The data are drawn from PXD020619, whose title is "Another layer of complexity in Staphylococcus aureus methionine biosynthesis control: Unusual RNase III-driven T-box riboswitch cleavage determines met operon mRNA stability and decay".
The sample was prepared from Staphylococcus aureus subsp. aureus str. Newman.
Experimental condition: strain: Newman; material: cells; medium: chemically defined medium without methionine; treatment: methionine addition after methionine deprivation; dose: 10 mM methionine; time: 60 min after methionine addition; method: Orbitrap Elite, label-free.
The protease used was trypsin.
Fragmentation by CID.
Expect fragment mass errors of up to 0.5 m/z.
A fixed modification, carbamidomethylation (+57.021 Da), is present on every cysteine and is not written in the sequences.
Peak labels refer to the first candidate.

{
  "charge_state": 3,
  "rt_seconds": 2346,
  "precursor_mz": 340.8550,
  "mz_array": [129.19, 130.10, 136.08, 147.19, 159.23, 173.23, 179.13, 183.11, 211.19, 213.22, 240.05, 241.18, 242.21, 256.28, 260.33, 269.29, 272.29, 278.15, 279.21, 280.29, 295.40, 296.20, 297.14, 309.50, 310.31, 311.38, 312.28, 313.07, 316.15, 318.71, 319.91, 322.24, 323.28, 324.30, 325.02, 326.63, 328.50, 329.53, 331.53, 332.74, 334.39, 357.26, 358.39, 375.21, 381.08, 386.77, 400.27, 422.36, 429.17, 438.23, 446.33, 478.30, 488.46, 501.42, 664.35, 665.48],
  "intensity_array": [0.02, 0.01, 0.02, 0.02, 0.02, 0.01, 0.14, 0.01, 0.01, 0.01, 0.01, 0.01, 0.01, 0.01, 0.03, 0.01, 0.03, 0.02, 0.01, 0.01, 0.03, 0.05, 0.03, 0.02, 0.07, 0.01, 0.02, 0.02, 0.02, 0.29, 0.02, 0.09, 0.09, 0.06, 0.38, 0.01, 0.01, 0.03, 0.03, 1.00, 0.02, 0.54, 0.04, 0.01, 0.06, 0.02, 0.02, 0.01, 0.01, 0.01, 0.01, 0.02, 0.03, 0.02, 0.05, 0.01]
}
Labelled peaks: 260.33 [y2 +LK], 357.26 [y3 +P], 179.13 [y3 2+], 272.29 [y4 2+ +W], 664.35 [b5], 332.74 [b5 2+], 129.19 [y1-H2O], 358.39 [y3 13C], 665.48 [b5 13C]
ID: YKDAWPLK, probability 0.99
Formula: C50H73N11O12
Calculated monoisotopic mass: 1019.5440 Da
Share of listed intensity explained: 51%
Bond coverage: 3 of 7
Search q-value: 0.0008
Order not shown by the fragments: Y1-A4, L7-K8